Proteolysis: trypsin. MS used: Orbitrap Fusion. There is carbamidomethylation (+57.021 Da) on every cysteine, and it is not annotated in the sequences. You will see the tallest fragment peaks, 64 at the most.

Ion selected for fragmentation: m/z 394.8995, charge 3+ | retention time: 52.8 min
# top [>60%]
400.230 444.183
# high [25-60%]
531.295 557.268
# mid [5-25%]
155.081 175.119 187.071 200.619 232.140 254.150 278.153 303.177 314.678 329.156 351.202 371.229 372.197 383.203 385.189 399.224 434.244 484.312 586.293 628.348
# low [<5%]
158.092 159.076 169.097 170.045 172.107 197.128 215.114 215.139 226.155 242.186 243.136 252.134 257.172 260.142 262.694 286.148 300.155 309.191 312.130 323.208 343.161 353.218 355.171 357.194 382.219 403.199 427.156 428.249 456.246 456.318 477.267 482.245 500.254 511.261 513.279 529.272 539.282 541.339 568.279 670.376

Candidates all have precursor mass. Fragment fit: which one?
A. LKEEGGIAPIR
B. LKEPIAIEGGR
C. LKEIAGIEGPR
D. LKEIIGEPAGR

Candidate D, LKEIIGEPAGR.

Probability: 99%
Peak annotations:
158.092  y1-NH3
175.119  y1
200.619  y4++
215.114  y2-NH3
232.140  y2
242.186  b2
286.148  y3-NH3
300.155  int(IGE)
303.177  y3
353.218  b3-H2O
371.229  b3
382.219  y4-H2O
383.203  y4-NH3
400.230  y4
456.318  a4
484.312  b4
511.261  y5-H2O
529.272  y5
568.279  y6-H2O
586.293  y6